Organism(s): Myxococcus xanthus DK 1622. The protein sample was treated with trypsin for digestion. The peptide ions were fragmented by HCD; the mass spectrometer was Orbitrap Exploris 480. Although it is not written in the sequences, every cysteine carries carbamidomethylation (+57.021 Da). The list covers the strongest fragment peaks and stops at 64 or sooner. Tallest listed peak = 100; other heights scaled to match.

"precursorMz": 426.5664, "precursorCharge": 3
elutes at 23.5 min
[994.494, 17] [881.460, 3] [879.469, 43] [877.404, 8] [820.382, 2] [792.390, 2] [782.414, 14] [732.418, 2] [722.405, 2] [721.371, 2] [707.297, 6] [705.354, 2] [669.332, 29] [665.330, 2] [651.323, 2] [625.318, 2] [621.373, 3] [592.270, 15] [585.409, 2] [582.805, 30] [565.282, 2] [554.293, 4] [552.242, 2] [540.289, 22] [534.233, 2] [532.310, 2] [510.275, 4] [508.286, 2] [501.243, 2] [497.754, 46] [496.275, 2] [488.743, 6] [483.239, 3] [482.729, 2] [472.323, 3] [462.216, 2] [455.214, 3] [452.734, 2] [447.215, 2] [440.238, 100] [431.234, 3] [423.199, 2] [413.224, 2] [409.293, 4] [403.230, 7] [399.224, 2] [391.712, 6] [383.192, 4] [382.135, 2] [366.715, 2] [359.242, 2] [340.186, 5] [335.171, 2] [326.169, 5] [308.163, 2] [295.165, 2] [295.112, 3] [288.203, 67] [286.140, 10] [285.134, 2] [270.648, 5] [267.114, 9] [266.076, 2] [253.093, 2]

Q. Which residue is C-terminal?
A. It is arginine (R).

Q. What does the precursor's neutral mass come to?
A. 1276.677 Da [(m/z − 1.00728) × 3].

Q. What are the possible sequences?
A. IGIDPLEHDIR - very strong

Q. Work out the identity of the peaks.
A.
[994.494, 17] [y8] [881.460, 3] [?] [879.469, 43] [y7] [877.404, 8] [?] [820.382, 2] [?] [792.390, 2] [?] [782.414, 14] [y6] [732.418, 2] [?] [722.405, 2] [?] [721.371, 2] [?] [707.297, 6] [?] [705.354, 2] [int PLEHDI] [669.332, 29] [y5] [665.330, 2] [?] [651.323, 2] [y5-H2O] [625.318, 2] [?] [621.373, 3] [?] [592.270, 15] [int PLEHD] [585.409, 2] [?] [582.805, 30] [y10(2+)] [565.282, 2] [?] [554.293, 4] [y9(2+)] [552.242, 2] [?] [540.289, 22] [y4] [534.233, 2] [?] [532.310, 2] [?] [510.275, 4] [?] [508.286, 2] [?] [501.243, 2] [?] [497.754, 46] [y8(2+)] [496.275, 2] [b5] [488.743, 6] [y8-H2O(2+)] [483.239, 3] [?] [482.729, 2] [?] [472.323, 3] [?] [462.216, 2] [?] [455.214, 3] [int DPLE] [452.734, 2] [?] [447.215, 2] [?] [440.238, 100] [y7(2+)] [431.234, 3] [y7-H2O(2+)] [423.199, 2] [?] [413.224, 2] [?] [409.293, 4] [?] [403.230, 7] [y3] [399.224, 2] [b4] [391.712, 6] [y6(2+)] [383.192, 4] [int GIDP] [382.135, 2] [int EHD] [366.715, 2] [?] [359.242, 2] [?] [340.186, 5] [int PLE] [335.171, 2] [y5(2+)] [326.169, 5] [int IDP] [308.163, 2] [?] [295.165, 2] [?] [295.112, 3] [?] [288.203, 67] [y2] [286.140, 10] [int GID] [285.134, 2] [?] [270.648, 5] [y4(2+)] [267.114, 9] [?] [266.076, 2] [?] [253.093, 2] [int HD]

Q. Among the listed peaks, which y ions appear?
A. y2, y3, y4, y5, y6, y7, y8, y9 and y10.

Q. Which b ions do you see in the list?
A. b4 and b5.

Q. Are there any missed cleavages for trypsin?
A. No.